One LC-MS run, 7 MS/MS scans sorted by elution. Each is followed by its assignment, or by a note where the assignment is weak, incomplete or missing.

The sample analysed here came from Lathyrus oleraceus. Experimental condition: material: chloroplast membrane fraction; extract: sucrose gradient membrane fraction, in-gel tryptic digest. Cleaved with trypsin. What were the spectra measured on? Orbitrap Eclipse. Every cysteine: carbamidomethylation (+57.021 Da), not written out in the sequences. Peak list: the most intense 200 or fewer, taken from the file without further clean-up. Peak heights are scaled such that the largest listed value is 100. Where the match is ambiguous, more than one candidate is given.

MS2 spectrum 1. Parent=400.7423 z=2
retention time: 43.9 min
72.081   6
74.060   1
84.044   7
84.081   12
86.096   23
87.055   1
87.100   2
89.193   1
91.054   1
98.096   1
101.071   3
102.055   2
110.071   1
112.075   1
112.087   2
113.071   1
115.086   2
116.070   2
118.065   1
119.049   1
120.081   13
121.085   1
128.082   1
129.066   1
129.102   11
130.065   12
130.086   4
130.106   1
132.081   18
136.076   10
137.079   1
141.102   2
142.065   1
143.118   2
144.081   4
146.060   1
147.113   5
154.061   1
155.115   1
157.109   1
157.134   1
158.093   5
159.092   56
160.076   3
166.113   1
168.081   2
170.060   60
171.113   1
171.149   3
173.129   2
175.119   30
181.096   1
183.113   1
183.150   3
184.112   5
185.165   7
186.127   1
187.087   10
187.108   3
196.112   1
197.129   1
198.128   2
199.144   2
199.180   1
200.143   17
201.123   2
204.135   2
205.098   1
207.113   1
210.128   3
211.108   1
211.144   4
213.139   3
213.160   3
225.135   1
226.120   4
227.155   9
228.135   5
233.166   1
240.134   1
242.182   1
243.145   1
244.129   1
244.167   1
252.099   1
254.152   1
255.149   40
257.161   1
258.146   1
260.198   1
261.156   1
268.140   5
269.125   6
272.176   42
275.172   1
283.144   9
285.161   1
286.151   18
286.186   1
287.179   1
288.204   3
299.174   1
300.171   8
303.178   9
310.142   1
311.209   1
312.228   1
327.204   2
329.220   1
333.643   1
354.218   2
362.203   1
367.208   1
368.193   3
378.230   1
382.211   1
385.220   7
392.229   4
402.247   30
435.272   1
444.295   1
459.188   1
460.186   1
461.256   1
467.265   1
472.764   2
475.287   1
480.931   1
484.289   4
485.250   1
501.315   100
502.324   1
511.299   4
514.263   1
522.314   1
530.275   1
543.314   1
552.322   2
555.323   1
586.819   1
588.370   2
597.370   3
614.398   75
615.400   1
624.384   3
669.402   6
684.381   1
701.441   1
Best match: not identified

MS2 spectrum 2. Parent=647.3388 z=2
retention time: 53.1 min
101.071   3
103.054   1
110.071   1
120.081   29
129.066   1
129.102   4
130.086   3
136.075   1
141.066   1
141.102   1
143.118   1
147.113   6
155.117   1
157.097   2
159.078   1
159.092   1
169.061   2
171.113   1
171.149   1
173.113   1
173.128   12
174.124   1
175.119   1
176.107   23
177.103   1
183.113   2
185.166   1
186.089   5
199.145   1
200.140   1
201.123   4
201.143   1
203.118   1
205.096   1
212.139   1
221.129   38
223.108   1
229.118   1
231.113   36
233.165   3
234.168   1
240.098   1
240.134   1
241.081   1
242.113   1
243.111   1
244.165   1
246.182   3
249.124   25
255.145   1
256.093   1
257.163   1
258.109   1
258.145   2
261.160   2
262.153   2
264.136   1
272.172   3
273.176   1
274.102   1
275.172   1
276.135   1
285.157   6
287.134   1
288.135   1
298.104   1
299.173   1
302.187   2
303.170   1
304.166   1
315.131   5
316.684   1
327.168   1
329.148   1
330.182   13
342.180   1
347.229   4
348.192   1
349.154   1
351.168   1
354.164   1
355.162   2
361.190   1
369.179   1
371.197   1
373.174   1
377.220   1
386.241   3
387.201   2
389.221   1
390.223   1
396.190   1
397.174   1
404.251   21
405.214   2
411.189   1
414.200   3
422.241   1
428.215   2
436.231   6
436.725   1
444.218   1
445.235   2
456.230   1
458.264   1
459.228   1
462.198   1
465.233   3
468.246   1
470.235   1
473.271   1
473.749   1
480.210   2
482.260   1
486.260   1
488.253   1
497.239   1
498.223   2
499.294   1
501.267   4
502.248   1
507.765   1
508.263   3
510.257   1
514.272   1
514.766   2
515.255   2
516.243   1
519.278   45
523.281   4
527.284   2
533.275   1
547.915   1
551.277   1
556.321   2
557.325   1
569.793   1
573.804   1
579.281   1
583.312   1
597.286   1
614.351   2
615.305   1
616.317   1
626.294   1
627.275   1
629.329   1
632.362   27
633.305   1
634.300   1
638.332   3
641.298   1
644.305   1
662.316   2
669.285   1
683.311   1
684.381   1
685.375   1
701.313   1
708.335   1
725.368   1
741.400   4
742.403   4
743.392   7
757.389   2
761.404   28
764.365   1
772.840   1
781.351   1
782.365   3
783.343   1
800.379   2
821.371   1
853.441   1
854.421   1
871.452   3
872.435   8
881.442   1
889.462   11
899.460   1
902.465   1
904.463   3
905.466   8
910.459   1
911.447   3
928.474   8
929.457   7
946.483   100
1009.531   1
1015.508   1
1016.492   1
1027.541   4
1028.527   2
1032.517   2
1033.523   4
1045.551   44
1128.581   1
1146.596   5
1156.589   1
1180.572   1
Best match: not identified
A peptide near this m/z would explain some peaks: FTVGQELNGTVK, 2+, precursor 646.85. Ions: 147.113 -> y1; 246.182 -> y2; 249.124 -> b2; 347.229 -> y3; 348.192 -> b3; 404.251 -> y4; 405.214 -> b4; 533.275 -> b5; 662.316 -> b6

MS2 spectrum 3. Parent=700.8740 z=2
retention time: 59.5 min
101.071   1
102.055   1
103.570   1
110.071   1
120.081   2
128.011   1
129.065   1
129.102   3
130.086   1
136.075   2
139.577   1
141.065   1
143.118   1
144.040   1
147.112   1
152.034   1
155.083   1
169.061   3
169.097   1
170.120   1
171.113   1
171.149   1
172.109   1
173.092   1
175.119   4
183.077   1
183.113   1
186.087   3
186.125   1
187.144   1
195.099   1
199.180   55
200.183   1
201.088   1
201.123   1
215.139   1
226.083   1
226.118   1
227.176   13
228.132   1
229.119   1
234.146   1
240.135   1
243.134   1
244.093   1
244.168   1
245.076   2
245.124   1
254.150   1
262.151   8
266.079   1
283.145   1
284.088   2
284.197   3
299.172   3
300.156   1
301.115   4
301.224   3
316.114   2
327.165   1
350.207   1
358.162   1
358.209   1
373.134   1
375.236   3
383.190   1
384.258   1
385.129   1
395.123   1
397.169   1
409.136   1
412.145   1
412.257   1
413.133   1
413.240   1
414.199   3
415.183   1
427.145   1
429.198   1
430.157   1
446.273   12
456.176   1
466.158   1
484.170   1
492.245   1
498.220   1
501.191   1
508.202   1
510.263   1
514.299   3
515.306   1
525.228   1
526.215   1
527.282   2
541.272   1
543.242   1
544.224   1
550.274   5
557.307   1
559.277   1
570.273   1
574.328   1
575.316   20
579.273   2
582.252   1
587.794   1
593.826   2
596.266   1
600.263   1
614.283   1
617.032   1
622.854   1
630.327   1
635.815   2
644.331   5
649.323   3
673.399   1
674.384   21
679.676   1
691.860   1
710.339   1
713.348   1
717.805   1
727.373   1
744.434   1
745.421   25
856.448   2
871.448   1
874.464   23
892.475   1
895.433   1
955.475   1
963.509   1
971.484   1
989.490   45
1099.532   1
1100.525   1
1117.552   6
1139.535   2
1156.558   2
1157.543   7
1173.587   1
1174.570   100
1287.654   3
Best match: no reliable match

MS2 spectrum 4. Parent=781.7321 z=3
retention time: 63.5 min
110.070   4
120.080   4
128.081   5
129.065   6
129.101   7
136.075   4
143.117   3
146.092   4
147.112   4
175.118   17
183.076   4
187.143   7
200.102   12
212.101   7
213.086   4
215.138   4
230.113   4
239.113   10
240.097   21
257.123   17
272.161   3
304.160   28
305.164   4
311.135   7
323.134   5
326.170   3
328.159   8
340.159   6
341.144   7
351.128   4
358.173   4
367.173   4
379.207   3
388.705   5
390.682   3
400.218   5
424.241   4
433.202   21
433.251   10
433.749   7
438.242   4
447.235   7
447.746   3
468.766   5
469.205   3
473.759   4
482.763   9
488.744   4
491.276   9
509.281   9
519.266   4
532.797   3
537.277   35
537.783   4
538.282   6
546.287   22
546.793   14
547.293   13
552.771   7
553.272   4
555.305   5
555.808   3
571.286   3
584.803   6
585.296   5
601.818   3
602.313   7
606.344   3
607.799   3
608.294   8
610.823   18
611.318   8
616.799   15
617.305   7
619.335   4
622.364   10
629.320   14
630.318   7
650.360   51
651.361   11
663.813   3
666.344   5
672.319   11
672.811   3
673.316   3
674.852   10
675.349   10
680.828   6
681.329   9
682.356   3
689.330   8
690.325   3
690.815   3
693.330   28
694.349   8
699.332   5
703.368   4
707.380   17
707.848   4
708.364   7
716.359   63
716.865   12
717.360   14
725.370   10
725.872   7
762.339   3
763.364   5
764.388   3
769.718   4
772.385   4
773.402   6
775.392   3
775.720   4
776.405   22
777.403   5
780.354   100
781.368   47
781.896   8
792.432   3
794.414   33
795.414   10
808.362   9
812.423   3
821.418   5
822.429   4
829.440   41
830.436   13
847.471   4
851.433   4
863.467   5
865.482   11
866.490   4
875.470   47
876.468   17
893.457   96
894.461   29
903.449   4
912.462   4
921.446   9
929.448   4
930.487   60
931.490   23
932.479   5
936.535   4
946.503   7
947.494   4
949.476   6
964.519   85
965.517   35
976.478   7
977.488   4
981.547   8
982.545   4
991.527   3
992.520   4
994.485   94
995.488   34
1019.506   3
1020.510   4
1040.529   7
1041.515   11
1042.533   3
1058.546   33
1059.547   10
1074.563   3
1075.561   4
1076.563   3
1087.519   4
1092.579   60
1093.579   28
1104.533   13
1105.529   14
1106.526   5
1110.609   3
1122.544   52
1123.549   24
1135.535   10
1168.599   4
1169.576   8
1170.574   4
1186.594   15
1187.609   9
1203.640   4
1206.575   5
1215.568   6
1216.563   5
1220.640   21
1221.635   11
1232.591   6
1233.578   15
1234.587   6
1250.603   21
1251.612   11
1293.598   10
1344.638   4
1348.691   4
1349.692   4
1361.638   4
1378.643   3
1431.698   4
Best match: none found
A peptide near this m/z would explain some peaks: TGIQHIGSVAQQQTLSM[+15.9949]IEER, 3+, precursor 781.40. Ions: 175.118 -> y1; 272.161 -> b3; 304.160 -> y2; 400.218 -> b4; 433.202 -> y3; 537.277 -> b5; 546.287 -> y4; 650.360 -> b6; 707.380 -> b7; 780.354 -> y6; 794.414 -> b8; 964.519 -> b10; 994.485 -> y8; 1092.579 -> b11; 1122.544 -> y9; 1220.640 -> b12; 1250.603 -> y10; 1348.691 -> b13

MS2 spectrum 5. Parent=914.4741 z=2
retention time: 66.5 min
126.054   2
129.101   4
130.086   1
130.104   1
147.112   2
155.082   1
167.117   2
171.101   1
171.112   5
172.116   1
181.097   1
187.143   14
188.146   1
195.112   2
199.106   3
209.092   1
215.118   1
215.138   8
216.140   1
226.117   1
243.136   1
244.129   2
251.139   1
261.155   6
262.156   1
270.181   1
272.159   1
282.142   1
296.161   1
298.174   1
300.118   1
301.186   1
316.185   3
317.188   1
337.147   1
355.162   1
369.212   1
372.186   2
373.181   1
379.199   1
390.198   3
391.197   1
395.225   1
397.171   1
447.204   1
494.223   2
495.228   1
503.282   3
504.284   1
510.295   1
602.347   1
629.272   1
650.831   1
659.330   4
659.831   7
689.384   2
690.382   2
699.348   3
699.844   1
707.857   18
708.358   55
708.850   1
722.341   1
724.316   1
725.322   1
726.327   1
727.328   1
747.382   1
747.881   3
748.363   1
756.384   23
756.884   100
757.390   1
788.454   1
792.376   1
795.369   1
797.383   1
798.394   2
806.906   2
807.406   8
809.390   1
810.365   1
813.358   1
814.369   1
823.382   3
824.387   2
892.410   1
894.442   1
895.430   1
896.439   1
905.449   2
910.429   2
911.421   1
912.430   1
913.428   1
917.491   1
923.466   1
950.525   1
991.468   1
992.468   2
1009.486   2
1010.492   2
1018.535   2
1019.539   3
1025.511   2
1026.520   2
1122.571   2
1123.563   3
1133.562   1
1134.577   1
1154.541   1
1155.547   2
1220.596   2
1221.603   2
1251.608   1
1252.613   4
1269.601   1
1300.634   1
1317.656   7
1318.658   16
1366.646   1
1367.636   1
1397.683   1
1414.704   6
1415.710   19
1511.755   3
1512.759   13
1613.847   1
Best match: no reliable match
A peptide near this m/z would explain some peaks: TITPPPSDTEVSVLENK, 2+, precursor 913.97. Ions: 147.112 -> y1; 215.138 -> b2; 261.155 -> y2; 316.185 -> b3; 390.198 -> y3; 503.282 -> y4; 510.295 -> b5; 602.347 -> y5; 689.384 -> y6; 788.454 -> y7; 917.491 -> y8; 1018.535 -> y9; 1133.562 -> y10; 1220.596 -> y11; 1317.656 -> y12; 1414.704 -> y13; 1511.755 -> y14

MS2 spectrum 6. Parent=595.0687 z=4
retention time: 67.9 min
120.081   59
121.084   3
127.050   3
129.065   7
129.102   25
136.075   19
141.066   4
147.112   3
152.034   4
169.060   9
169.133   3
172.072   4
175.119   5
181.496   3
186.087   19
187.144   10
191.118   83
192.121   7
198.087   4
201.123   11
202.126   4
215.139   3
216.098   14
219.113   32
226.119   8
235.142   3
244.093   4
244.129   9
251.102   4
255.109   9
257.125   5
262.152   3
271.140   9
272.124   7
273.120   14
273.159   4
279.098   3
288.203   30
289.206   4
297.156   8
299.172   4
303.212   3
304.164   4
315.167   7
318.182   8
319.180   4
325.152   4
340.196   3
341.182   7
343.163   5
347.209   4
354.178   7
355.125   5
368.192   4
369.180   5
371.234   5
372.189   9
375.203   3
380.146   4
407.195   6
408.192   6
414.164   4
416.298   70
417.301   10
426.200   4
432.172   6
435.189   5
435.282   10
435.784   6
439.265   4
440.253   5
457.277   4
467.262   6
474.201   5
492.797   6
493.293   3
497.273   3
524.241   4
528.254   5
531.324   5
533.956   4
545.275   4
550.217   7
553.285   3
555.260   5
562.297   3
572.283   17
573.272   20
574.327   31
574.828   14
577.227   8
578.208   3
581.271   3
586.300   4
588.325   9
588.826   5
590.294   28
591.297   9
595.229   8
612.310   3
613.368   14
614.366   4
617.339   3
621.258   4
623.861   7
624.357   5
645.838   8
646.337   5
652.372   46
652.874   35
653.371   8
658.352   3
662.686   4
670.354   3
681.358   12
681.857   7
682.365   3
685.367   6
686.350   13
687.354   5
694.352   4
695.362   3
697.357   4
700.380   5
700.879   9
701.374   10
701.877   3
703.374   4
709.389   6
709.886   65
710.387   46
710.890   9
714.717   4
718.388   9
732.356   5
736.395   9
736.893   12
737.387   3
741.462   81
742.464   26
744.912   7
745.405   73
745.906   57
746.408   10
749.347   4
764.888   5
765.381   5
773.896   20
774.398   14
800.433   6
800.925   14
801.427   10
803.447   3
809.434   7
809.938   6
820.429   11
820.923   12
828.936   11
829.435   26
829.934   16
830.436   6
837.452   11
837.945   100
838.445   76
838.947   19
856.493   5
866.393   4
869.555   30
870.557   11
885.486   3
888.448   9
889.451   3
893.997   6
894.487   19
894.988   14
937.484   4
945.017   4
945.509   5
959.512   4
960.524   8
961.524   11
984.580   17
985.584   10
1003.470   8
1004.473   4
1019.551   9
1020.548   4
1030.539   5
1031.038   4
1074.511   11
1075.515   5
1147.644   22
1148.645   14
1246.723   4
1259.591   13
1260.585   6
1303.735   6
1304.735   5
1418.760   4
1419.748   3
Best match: no confident match

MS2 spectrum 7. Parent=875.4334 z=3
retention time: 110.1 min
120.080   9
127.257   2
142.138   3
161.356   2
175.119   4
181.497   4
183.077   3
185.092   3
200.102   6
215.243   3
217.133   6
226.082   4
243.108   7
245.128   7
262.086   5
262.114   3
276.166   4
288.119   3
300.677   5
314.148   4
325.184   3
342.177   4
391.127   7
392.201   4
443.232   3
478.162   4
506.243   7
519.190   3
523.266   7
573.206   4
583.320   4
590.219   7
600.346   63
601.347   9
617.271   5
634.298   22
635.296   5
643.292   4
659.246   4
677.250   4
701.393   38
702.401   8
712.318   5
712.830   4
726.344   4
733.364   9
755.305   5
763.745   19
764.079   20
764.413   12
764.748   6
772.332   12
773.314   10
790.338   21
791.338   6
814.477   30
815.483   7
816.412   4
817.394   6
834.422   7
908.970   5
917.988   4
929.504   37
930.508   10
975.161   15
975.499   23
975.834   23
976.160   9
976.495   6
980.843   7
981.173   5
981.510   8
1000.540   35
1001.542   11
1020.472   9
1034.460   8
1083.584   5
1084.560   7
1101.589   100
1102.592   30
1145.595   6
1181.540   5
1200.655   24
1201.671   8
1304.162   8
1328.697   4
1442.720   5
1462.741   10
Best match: unassigned
A peptide near this m/z would explain some peaks: AQNM[+15.9949]ESLPFFNQVTADLTPLNTR, 3+, precursor 875.10. Ions: 175.119 -> y1; 200.102 -> b2; 276.166 -> y2; 314.148 -> b3; 600.346 -> y5; 701.393 -> y6; 790.338 -> b7; 814.477 -> y7; 929.504 -> y8; 1000.540 -> y9; 1034.460 -> b9; 1101.589 -> y10; 1200.655 -> y11